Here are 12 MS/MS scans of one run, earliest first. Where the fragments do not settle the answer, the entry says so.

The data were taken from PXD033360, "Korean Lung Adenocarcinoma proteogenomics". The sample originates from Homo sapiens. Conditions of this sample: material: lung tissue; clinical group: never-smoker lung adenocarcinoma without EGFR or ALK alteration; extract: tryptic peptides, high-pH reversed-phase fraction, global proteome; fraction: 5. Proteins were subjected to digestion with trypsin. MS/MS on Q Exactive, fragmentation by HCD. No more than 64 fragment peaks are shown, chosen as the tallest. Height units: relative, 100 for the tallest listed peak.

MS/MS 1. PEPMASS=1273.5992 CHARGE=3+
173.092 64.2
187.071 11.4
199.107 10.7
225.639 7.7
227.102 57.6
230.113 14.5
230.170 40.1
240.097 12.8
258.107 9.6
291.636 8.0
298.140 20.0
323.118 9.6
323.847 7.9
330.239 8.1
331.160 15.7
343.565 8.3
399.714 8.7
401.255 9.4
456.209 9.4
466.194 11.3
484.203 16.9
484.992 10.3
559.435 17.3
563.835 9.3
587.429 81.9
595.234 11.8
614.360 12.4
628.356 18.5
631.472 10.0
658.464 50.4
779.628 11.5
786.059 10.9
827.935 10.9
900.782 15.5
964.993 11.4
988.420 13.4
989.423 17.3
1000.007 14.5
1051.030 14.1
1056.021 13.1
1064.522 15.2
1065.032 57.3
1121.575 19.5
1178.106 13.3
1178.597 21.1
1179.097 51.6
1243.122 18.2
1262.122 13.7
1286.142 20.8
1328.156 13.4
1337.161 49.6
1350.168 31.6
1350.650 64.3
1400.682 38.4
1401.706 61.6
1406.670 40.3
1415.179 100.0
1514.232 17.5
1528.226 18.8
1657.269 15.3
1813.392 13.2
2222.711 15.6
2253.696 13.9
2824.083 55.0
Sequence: (tmt)-K(tmt)APENQEEEEERAELN(deam)QSEEPEAGESSTGGP with an M+2 precursor [75%] / (tmt)-K(tmt)APENQEEEEERAELNQ(deam)SEEPEAGESSTGGP with an M+2 precursor [15%]
Protein's organism: Homo sapiens
Fragment ions (first sequence): 173.09 is y2 | 230.11 is y3 | 331.16 is y4 | 988.42 is y11 | 587.43 is b1 | 658.46 is b2 | 563.84 is b6^2 | 628.36 is b7^2 | 1000.01 is b13^2 | 1064.52 is b14^2 | 1178.60 is b16^2 | 1286.14 is b18^2 | 1350.65 is b19^2 | 1415.18 is b20^2 | 1528.23 is b22^2 | 1056.02 is b14-NH3^2 | 1406.67 is b20-NH3^2 | 559.44 is a1 | 240.10 is internal EAG-H2O | 258.11 is internal EAG | 298.14 is internal APE | 484.20 is internal PEAGE | 230.17 is whole tag | 989.42 is y11 iso1 | 1065.03 is b14^2 iso1 | 1179.10 is b16^2 iso1

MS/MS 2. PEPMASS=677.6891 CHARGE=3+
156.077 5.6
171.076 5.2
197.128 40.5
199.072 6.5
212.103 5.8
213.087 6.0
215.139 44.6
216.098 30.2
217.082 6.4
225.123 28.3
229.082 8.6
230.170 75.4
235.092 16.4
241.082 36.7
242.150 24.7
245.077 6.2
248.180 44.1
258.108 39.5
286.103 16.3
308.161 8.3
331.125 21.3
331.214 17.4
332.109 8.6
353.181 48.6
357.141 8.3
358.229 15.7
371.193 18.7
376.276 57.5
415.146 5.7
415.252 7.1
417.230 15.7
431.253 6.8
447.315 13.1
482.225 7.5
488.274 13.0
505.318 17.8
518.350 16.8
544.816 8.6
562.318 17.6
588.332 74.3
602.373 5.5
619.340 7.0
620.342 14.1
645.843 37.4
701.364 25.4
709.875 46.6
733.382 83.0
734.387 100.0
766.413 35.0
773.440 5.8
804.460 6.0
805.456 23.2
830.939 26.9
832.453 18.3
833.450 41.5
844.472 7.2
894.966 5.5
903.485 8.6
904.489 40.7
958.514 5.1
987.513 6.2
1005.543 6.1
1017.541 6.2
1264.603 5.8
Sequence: ELQELQDSLNAEREK(tmt) [99%]
Theoretical neutral mass: 2030.0483 Da | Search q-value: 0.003 | Protein's organism: Homo sapiens | Residues the ladder does not order: E1-L2, A11-E12
Fragment ions: 376.28 is y1 | 505.32 is y2 | 331.21 is y3^2 | 431.25 is y5^2 | 488.27 is y6^2 | 544.82 is y7^2 | 588.33 is y8^2 | 645.84 is y9^2 | 709.88 is y10^2 | 766.41 is y11^2 | 830.94 is y12^2 | 894.97 is y13^2 | 371.19 is b3 | 773.44 is y4-NH3 | 844.47 is y5-NH3 | 958.51 is y6-NH3 | 701.36 is y10-NH3^2 | 225.12 is b2-H2O | 353.18 is b3-H2O | 482.23 is b4-H2O | 215.14 is a2 | 331.13 is internal QDS | 230.17 is whole tag

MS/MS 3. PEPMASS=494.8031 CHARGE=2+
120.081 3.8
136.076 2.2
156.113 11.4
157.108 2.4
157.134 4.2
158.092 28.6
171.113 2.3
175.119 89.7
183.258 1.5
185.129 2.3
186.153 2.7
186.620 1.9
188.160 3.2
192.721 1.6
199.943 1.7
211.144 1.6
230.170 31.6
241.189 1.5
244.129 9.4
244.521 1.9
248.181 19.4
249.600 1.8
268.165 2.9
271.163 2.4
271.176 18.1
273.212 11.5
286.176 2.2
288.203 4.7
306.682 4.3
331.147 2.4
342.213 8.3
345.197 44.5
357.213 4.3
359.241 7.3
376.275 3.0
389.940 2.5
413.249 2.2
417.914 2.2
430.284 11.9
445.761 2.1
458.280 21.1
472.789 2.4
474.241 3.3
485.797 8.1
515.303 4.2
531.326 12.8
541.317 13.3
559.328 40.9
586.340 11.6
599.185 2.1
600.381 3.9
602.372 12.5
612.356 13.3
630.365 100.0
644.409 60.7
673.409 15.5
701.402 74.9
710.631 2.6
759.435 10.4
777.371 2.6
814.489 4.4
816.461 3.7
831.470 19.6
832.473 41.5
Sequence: (tmt)-DLTAALR [99%]
Theoretical neutral mass: 987.5916 Da | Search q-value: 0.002 | Residues the ladder does not order: none
Fragment ions: 175.12 is y1 | 288.20 is y2 | 359.24 is y3 | 531.33 is y5 | 644.41 is y6 | 345.20 is b1 | 458.28 is b2 | 559.33 is b3 | 630.37 is b4 | 701.40 is b5 | 814.49 is b6 | 157.11 is y1-H2O | 158.09 is y1-NH3 | 271.18 is y2-NH3 | 342.21 is y3-NH3 | 413.25 is y4-NH3 | 541.32 is b3-H2O | 612.36 is b4-H2O | 602.37 is a4 | 673.41 is a5 | 485.80 is prec-H2O^2 | 157.13 is internal AL-CO | 185.13 is internal AL | 244.13 is internal TAA | 268.17 is internal LTA-H2O | 286.18 is internal LTA | 357.21 is internal LTAA | 230.17 is whole tag

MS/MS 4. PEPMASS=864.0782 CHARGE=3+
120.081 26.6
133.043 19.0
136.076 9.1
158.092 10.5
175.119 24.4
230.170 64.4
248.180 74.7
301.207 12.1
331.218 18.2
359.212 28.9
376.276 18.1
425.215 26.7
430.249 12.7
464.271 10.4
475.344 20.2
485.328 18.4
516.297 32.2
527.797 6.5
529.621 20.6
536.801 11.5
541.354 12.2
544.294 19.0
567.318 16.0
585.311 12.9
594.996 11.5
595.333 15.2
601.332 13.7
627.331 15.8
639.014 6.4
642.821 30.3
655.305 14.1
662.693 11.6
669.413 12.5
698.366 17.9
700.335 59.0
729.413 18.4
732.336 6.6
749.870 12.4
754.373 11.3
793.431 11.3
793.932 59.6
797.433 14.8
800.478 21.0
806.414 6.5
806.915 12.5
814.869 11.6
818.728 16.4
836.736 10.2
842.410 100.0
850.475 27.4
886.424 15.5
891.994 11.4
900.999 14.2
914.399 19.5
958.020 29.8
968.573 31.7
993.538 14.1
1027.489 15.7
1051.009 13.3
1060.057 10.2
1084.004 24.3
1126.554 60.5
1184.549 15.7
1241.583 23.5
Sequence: (tmt)-EANM(ox)AVTRDDDVLC(cam)VTEYSR with an M+1 precursor [99%]
Theoretical neutral mass: 2588.2050 Da | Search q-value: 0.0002 | Protein's organism: Homo sapiens | Residues the ladder does not order: M4-D10, T16-E17, Y18-S19
Fragment ions: 175.12 is y1 | 425.22 is y3 | 655.31 is y5 | 754.37 is y6 | 914.40 is y7 | 1027.49 is y8 | 1126.55 is y9 | 1241.58 is y10 | 359.21 is b1 | 430.25 is b2 | 544.29 is b3 | 732.34 is b11^2 | 158.09 is y1-NH3 | 627.33 is b4-CH4SO | 698.37 is b5-CH4SO | 797.43 is b6-CH4SO | 331.22 is a1 | 516.30 is a3 | 842.41 is prec-CH4SO^3 | 133.04 is Imm-C(cam) | 136.08 is Imm-Y | 230.17 is whole tag

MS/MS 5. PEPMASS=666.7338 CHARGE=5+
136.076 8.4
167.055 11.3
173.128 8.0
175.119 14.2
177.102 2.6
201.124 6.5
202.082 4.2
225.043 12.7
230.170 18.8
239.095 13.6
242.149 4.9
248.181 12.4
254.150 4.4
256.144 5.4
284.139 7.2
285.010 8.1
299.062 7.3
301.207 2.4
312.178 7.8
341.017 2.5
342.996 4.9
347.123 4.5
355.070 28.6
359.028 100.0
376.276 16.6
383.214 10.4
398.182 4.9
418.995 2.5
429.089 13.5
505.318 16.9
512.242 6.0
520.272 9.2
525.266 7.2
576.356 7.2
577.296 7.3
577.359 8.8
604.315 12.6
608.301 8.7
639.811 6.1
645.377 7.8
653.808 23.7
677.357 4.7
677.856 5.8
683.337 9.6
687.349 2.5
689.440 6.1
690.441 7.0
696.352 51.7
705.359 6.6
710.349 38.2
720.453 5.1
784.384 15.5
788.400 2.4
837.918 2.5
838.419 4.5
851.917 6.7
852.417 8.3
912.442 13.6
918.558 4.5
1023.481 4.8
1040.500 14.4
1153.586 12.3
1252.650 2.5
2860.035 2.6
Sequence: (tmt)-ASTDTMGRPC(cam)LPWNSATVLQQTYHAHR with an M+2 precursor [98%]
Theoretical neutral mass: 3326.6240 Da | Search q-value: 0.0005 | Protein's organism: Homo sapiens | Residues the ladder does not order: S2-D4, M6-R8, P9-C10, P12-W13, N14-A16
Fragment ions: 175.12 is y1 | 312.18 is y2 | 383.21 is y3 | 520.27 is y4 | 683.34 is y5 | 784.38 is y6 | 912.44 is y7 | 1040.50 is y8 | 1153.59 is y9 | 577.30 is y9^2 | 1252.65 is y10 | 677.36 is y11^2 | 301.21 is b1 | 604.32 is b4 | 705.36 is b5 | 525.27 is b8^2 | 653.81 is b10^2 | 710.35 is b11^2 | 851.92 is b13^2 | 1023.48 is y8-NH3 | 512.24 is y8-NH3^2 | 687.35 is b5-H2O | 398.18 is internal PWN | 136.08 is Imm-Y | 230.17 is whole tag | 677.86 is y11^2 iso1 | 852.42 is b13^2 iso1

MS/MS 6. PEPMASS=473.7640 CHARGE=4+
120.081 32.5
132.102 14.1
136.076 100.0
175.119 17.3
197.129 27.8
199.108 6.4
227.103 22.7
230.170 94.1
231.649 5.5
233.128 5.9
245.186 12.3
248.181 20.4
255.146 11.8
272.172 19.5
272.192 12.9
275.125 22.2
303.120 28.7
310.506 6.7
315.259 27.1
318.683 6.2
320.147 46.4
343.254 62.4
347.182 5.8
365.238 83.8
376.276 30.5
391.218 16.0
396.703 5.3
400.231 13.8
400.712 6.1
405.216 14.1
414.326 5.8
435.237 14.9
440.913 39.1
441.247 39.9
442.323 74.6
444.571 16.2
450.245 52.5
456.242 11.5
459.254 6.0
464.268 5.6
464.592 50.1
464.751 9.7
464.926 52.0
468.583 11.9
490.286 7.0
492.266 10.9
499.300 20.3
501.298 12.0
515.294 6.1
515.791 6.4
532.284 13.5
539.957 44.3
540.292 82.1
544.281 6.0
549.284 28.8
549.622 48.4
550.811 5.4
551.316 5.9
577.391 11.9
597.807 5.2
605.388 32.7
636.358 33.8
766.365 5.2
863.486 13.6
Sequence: (tmt)-IVYYLM(ox)NIHVQPR with an M+1 precursor [65%] / (tmt)-IVYYLM(ox)N(deam)IHVQPR [25%]
Fragment ions (first sequence): 175.12 is y1 | 272.17 is y2 | 400.23 is y3 | 499.30 is y4 | 636.36 is y5 | 318.68 is y5^2 | 863.49 is y7 | 343.25 is b1 | 442.32 is b2 | 605.39 is b3 | 255.15 is y2-NH3 | 315.26 is a1 | 414.33 is a2 | 577.39 is a3 | 136.08 is Imm-Y | 230.17 is whole tag

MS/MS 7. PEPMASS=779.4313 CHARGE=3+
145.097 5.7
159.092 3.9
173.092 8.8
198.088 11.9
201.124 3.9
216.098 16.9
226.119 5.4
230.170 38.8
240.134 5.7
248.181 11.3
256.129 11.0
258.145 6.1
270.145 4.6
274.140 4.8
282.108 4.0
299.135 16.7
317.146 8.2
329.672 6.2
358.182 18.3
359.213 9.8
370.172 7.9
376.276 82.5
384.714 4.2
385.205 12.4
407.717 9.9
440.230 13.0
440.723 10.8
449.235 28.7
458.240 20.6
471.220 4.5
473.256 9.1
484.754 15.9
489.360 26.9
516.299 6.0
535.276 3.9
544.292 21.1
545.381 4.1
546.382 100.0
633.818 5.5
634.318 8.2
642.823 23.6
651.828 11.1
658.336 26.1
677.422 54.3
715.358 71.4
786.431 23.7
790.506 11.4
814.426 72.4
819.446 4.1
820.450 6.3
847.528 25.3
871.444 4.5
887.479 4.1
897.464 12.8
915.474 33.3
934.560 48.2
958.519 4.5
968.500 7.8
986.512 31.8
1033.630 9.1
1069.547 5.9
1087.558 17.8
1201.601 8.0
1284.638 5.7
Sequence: (tmt)-EGGANGVTATNTVSGLMGLK(tmt) with an M+1 precursor [99%]
Theoretical neutral mass: 2334.2619 Da | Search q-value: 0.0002 | Protein's organism: Homo sapiens | Residues the ladder does not order: none
Fragment ions: 376.28 is y1 | 489.36 is y2 | 546.38 is y3 | 677.42 is y4 | 790.51 is y5 | 847.53 is y6 | 934.56 is y7 | 1033.63 is y8 | 359.21 is b1 | 473.26 is b3 | 544.29 is b4 | 658.34 is b5 | 715.36 is b6 | 814.43 is b7 | 915.47 is b8 | 986.51 is b9 | 1087.56 is b10 | 1201.60 is b11 | 897.46 is b8-H2O | 968.50 is b9-H2O | 1069.55 is b10-H2O | 1284.64 is b12-H2O | 516.30 is a4 | 786.43 is a7 | 887.48 is a8 | 958.52 is a9 | 145.10 is internal TA-CO | 173.09 is internal TA | 198.09 is internal TN-H2O | 201.12 is internal VT | 216.10 is internal TN | 240.13 is internal GVT-H2O | 256.13 is internal TAT-H2O | 258.15 is internal GVT | 274.14 is internal TAT | 299.14 is internal TNT-H2O | 317.15 is internal TNT | 230.17 is whole tag

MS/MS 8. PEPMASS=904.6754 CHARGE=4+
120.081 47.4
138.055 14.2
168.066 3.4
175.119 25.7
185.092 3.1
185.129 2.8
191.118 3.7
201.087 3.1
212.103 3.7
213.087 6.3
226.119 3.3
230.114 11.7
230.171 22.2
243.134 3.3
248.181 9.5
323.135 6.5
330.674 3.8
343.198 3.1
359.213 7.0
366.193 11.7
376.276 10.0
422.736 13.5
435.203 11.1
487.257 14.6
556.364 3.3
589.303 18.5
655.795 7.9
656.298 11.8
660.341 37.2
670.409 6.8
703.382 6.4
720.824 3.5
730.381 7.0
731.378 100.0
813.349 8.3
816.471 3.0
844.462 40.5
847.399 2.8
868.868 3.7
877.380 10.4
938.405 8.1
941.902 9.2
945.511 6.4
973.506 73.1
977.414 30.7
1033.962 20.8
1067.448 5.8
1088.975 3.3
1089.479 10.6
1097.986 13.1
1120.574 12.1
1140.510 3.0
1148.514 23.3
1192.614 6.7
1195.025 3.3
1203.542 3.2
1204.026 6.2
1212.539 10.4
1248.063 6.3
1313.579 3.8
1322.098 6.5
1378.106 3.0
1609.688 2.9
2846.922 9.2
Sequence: (tmt)-ETEAALEFAQTQLAEQGEESREC(cam)LTEMER with an M+1 precursor [99%]
Theoretical neutral mass: 3613.6715 Da | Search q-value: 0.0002 | Protein's organism: Homo sapiens | Residues the ladder does not order: T2-E3, G17-E19, S20-R21, C23-E26, M27-E28
Fragment ions: 175.12 is y1 | 435.20 is y3 | 938.41 is y7 | 1067.45 is y8 | 655.80 is y10^2 | 813.35 is y13^2 | 877.38 is y14^2 | 941.90 is y15^2 | 977.41 is y16^2 | 1033.96 is y17^2 | 1097.99 is y18^2 | 1148.51 is y19^2 | 1212.54 is y20^2 | 1248.06 is y21^2 | 359.21 is b1 | 589.30 is b3 | 660.34 is b4 | 731.38 is b5 | 844.46 is b6 | 973.51 is b7 | 1120.57 is b8 | 868.87 is y14-NH3^2 | 1088.98 is y18-H2O^2 | 1089.48 is y18-NH3^2 | 1203.54 is y20-H2O^2 | 1204.03 is y20-NH3^2 | 703.38 is a5 | 816.47 is a6 | 945.51 is a7 | 185.13 is internal AL | 201.09 is internal EA | 212.10 is internal QT-H2O | 230.11 is internal QT | 243.13 is internal LE | 343.20 is internal TQL | 120.08 is Imm-F | 230.17 is whole tag | 656.30 is y10^2 iso1

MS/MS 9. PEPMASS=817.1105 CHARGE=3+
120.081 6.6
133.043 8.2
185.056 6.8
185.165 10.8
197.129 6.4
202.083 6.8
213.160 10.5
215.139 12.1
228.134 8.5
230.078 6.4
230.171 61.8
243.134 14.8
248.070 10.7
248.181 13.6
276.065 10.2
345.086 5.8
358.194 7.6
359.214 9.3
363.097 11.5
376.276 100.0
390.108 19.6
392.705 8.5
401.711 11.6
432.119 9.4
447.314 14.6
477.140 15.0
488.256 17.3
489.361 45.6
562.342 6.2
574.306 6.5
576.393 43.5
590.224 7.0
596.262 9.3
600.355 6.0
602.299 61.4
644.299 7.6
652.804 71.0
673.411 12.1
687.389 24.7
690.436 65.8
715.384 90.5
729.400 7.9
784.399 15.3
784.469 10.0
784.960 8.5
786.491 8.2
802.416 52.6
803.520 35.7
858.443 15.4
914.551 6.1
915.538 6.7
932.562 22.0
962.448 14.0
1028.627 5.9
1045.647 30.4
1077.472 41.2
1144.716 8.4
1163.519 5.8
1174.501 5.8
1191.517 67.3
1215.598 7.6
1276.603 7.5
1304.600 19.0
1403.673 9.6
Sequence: (tmt)-EENISC(cam)DNLVLEINSLK(tmt) with an M+1 precursor [99%]
Theoretical neutral mass: 2447.2983 Da | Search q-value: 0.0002 | Protein's organism: Homo sapiens | Residues the ladder does not order: none
Fragment ions: 376.28 is y1 | 489.36 is y2 | 576.39 is y3 | 690.44 is y4 | 803.52 is y5 | 932.56 is y6 | 1045.65 is y7 | 1144.72 is y8 | 359.21 is b1 | 488.26 is b2 | 602.30 is b3 | 715.38 is b4 | 802.42 is b5 | 962.45 is b6 | 1077.47 is b7 | 1191.52 is b8 | 1304.60 is b9 | 1403.67 is b10 | 673.41 is y4-NH3 | 786.49 is y5-NH3 | 914.55 is y6-H2O | 915.54 is y6-NH3 | 1028.63 is y7-NH3 | 784.40 is b5-H2O | 1174.50 is b8-NH3 | 574.31 is a3 | 687.39 is a4 | 1163.52 is a8 | 1276.60 is a9 | 185.17 is internal LV-CO | 202.08 is internal NS | 213.16 is internal LV | 215.14 is internal LE-CO | 228.13 is internal NI | 230.08 is internal DN | 243.13 is internal LE | 248.07 is internal SC(cam) | 276.07 is internal C(cam)D | 345.09 is internal SC(cam)D-H2O | 363.10 is internal SC(cam)D | 390.11 is internal C(cam)DN | 477.14 is internal SC(cam)DN | 133.04 is Imm-C(cam) | 230.17 is whole tag

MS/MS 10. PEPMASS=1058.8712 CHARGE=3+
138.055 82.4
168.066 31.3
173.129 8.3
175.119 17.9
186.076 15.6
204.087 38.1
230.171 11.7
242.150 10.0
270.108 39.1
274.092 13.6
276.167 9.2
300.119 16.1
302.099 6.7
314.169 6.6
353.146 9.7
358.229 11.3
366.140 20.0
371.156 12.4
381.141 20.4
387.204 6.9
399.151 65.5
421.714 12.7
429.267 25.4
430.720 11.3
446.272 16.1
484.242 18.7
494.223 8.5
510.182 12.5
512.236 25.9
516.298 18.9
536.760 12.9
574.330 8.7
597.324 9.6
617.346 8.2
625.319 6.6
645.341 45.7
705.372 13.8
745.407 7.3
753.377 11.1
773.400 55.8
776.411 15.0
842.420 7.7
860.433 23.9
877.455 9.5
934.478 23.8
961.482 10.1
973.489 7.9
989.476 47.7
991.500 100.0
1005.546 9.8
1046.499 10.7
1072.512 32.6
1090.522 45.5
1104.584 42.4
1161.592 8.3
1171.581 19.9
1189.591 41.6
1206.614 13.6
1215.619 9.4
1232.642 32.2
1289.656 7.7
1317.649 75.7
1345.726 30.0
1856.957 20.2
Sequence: (tmt)-GAASEQSETVQPGDEILQLGGTAMQGLTR with an M+1 precursor [99%]
Theoretical neutral mass: 3172.5873 Da | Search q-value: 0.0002 | Protein's organism: Homo sapiens | Residues the ladder does not order: G1-A2, P12-I16, G26-L27
Fragment ions: 175.12 is y1 | 276.17 is y2 | 446.27 is y4 | 574.33 is y5 | 705.37 is y6 | 776.41 is y7 | 877.46 is y8 | 934.48 is y9 | 991.50 is y10 | 1104.58 is y11 | 1232.64 is y12 | 1345.73 is y13 | 1856.96 is y18 | 358.23 is b2 | 429.27 is b3 | 516.30 is b4 | 645.34 is b5 | 773.40 is b6 | 860.43 is b7 | 989.48 is b8 | 1090.52 is b9 | 1189.59 is b10 | 1317.65 is b11 | 430.72 is y8-NH3^2 | 973.49 is y10-H2O | 1215.62 is y12-NH3 | 842.42 is b7-H2O | 1072.51 is b9-H2O | 1171.58 is b10-H2O | 617.35 is a5 | 745.41 is a6 | 961.48 is a8 | 1161.59 is a10 | 1289.66 is a11 | 242.15 is internal LQ | 270.11 is internal PGD | 302.10 is internal GDE | 399.15 is internal PGDE | 512.24 is internal PGDEI | 625.32 is internal PGDEIL | 230.17 is whole tag

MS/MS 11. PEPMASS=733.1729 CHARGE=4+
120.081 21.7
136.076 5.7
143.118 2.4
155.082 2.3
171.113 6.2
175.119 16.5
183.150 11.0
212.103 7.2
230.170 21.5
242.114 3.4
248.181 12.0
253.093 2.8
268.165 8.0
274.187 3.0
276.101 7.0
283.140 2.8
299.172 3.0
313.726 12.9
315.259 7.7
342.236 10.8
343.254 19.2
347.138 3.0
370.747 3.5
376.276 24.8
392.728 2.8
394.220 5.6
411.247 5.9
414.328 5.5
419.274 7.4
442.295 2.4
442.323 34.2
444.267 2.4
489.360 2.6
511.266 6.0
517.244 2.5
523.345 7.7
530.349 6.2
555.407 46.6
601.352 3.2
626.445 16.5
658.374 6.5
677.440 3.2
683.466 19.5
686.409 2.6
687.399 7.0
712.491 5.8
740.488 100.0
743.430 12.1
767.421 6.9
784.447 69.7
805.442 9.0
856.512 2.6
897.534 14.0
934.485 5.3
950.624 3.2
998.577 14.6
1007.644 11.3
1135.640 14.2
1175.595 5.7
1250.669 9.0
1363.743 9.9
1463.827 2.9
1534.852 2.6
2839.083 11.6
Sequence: (tmt)-LVLAGGPLGLM(ox)QAVLDHTIPYLHVR with an M+1 precursor [98%]
Theoretical neutral mass: 2927.6622 Da | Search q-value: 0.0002 | Protein's organism: Homo sapiens | Residues the ladder does not order: P7-L8, L10-V14, Y21-L22
Fragment ions: 175.12 is y1 | 274.19 is y2 | 411.25 is y3 | 687.40 is y5 | 784.45 is y6 | 392.73 is y6^2 | 897.53 is y7 | 998.58 is y8 | 1135.64 is y9 | 1250.67 is y10 | 1363.74 is y11 | 343.25 is b1 | 442.32 is b2 | 555.41 is b3 | 626.45 is b4 | 683.47 is b5 | 740.49 is b6 | 950.62 is b8 | 1007.64 is b9 | 394.22 is y3-NH3 | 315.26 is a1 | 414.33 is a2 | 712.49 is a6 | 143.12 is internal LG-CO | 155.08 is internal GP | 171.11 is internal LG | 212.10 is internal GGP | 253.09 is internal DH | 268.17 is internal GPL | 276.10 is internal M(ox)Q | 283.14 is internal AGGP | 299.17 is internal QAV | 347.14 is internal M(ox)QA | 511.27 is internal PYLH | 136.08 is Imm-Y | 230.17 is whole tag

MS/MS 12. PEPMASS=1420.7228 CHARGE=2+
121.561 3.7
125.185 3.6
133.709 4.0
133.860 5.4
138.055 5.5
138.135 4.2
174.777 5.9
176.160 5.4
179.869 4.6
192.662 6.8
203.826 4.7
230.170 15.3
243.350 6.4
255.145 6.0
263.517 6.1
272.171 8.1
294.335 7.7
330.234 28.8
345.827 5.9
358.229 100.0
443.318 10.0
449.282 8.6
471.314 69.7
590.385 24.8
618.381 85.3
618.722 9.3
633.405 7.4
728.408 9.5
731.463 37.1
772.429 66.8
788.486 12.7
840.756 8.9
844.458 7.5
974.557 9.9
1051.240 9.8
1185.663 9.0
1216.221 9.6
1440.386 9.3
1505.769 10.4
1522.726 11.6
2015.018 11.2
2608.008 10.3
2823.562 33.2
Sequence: (tmt)-QLFIGGEAC(cam)LWGEYVDATNLTPR with an M+1 precursor [90%]
Theoretical neutral mass: 2838.4214 Da | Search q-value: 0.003 | Protein's organism: Homo sapiens | Residues the ladder does not order: G6-E7, A8-D16, A17-T21, P22-R23
Fragment ions: 272.17 is y2 | 772.43 is y7 | 358.23 is b1 | 471.31 is b2 | 618.38 is b3 | 731.46 is b4 | 788.49 is b5 | 974.56 is b7 | 255.15 is y2-NH3 | 330.23 is a1 | 443.32 is a2 | 590.39 is a3 | 230.17 is whole tag